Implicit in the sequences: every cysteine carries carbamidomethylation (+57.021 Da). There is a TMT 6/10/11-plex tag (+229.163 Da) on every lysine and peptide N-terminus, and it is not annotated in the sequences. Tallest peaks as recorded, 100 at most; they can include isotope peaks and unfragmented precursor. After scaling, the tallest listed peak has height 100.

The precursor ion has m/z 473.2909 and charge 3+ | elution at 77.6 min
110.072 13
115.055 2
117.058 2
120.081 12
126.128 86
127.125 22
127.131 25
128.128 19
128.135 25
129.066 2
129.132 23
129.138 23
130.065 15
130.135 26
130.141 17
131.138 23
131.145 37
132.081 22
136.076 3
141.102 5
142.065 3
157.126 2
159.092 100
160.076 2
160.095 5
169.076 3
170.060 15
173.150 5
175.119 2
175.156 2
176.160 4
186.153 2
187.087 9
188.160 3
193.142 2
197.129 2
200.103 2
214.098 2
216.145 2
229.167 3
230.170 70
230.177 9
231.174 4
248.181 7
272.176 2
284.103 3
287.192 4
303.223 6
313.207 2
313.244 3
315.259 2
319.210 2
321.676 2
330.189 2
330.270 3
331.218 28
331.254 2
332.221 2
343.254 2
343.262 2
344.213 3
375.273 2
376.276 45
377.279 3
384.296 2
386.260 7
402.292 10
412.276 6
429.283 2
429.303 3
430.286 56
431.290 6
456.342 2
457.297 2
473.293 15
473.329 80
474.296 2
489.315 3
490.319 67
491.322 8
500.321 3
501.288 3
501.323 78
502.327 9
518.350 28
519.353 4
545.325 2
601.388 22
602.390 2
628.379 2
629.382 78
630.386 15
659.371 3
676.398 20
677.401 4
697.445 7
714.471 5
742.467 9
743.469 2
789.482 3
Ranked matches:
- TVAQLWNK - 0.99
Chemical formula: C60[13C]8H110N14[15N]2O16
Calculated mass: 1416.8495 Da
Precursor mass error: +1.0 ppm
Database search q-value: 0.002
Protein match: tRNA N6-adenosine threonylcarbamoyltransferase (OSGEP, Q9NPF4)
Protein positions: 95-102
Species: Homo sapiens
Observed mass: 1416.851 Da
Order taken from the database: none
Labelled peaks: 126.128 reporter ion, 127.125 reporter ion, 127.131 reporter ion, 128.128 reporter ion, 128.135 reporter ion, 129.132 reporter ion, 129.138 reporter ion, 130.135 reporter ion, 130.141 reporter ion, 131.138 reporter ion, 131.145 reporter ion, 159.092 immonium W, 160.095 immonium W iso1, 200.103 int. AQ, 230.170 cleaved tag, 231.174 cleaved tag iso1, 303.223 a1, 330.189 y3-NH3^2+, 331.218 b1, 332.221 b1 iso1, 376.276 y1, 377.279 y1 iso1, 402.292 a2, 412.276 b2-H2O, 430.286 b2, 431.290 b2 iso1, 473.293 parent^3+, 490.319 y2, 491.322 y2 iso1, 501.323 b3, 502.327 b3 iso1, 601.388 a4, 602.390 a4 iso1, 629.382 b4, 630.386 b4 iso1, 659.371 y3-NH3, 676.398 y3, 677.401 y3 iso1, 714.471 a5, 742.467 b5, 743.469 b5 iso1, 789.482 y4

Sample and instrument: Source species: Homo sapiens. Conditions of this sample: run type: fraction series; material: cells; fraction: 8. The digest was prepared with trypsin. Fragmentation: HCD; instrument: Q Exactive HF.